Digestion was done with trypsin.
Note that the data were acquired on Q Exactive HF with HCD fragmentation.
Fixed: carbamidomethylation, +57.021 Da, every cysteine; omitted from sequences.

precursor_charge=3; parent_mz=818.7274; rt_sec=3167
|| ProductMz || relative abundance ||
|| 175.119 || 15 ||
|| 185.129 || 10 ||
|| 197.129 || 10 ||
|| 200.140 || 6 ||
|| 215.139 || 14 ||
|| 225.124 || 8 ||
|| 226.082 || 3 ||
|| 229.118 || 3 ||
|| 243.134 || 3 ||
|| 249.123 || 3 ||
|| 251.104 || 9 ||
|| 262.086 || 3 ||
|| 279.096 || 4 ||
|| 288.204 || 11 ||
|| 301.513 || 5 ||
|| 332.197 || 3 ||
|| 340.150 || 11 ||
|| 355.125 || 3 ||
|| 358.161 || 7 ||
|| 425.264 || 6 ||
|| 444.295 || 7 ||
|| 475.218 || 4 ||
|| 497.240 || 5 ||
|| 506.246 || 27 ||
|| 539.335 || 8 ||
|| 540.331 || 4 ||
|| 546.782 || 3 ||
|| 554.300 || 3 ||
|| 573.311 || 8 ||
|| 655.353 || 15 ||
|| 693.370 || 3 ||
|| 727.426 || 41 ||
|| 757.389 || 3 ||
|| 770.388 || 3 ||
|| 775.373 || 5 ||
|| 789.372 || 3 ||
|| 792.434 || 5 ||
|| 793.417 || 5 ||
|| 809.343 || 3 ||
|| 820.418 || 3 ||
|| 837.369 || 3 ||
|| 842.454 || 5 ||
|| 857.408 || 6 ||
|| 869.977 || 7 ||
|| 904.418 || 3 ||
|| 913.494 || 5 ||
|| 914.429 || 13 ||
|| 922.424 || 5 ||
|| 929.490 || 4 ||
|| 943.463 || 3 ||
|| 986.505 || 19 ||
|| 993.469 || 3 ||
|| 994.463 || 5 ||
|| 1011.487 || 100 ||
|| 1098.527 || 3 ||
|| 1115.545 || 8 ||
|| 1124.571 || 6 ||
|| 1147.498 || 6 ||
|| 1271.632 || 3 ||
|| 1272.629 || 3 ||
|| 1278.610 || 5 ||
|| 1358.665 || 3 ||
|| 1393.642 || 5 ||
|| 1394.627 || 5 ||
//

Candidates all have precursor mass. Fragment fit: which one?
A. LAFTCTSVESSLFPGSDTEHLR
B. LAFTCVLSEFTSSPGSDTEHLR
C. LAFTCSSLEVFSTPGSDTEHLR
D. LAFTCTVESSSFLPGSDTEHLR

Answer: D (LAFTCTVESSSFLPGSDTEHLR). Matched b and y ions by option: 14 for A, 13 for B, 12 for C and 16 for D.

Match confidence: secure
Fragment annotation: [(175.119, "y1"), (288.204, "y2"), (425.264, "y3"), (554.300, "y4"), (655.353, "y5"), (770.388, "y6"), (857.408, "y7"), (914.429, "y8"), (1011.487, "y9"), (506.246, "y9(2+)"), (1124.571, "y10"), (1271.632, "y11"), (1358.665, "y12"), (185.129, "b2"), (332.197, "b3"), (922.424, "b8"), (993.469, "y9-18"), (994.463, "y9-17"), (497.240, "y9-18(2+)"), (775.373, "b7-18"), (904.418, "b8-18"), (229.118, "internal VE"), (249.123, "internal FT"), (262.086, "internal TC"), (1272.629, "y11 isotope")]